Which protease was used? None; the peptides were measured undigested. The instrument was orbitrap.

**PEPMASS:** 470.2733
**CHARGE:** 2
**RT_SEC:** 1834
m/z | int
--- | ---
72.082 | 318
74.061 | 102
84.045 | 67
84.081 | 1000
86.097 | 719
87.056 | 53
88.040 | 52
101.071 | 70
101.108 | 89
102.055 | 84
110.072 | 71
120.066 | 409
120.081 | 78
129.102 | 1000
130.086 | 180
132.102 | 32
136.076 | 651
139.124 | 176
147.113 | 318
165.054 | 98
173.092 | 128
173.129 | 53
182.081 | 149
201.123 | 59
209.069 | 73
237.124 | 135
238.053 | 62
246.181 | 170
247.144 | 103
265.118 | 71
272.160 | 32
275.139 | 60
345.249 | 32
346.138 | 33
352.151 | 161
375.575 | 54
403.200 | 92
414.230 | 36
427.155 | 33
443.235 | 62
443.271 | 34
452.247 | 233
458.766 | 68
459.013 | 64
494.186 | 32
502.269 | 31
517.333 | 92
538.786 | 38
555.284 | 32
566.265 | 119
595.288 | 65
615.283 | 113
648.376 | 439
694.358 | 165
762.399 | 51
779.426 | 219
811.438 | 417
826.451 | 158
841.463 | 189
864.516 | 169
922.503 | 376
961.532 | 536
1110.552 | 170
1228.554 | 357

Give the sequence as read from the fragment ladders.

The precursor has m/z 470.2733 and charge 2+, which gives a neutral mass of 938.532 Da.

y series read C-terminus first; origin at water plus a proton (19.018):
y1 147.113: +128.095 = K
y2 246.181: +99.068 = V
y3 345.249: +99.068 = V
y5 517.333: +172.084 = perhaps A + T (order unknown)
y6 648.376: +131.043 = M
y7 811.438: +163.062 = Y
Subtract the last y ion from the whole peptide (MH+): 128.10 = K

b series, N-terminal end first, starting from the mass of a proton (1.007):
b(n) 595.288: +594.281 = a gap, not read here
b(n) 694.358: +99.070 = V
Delta mass, final b ion to full peptide (MH+ minus water): 227.17 = perhaps K + V (order unknown)

Combined: KYM[gap 172.084]VVK. These steps give only the mass of each gap.

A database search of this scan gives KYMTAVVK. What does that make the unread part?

172.084 Da is TA, whose residues add up to 172.085.
The peptide's calculated mass is 938.526 Da.

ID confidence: probable, 90%
Ions assigned: 147.11 y1, 246.18 y2, 345.25 y3, 517.33 y5, 648.38 y6, 811.44 y7, 595.29 b5, 694.36 b6, 129.10 y1-18, 130.09 y1-17, 275.14 b2-17, 101.11 a1, 272.16 int. TAV, 403.20 int. MTAV, 72.08 imm V, 74.06 imm T, 84.08 imm K-17, 136.08 imm Y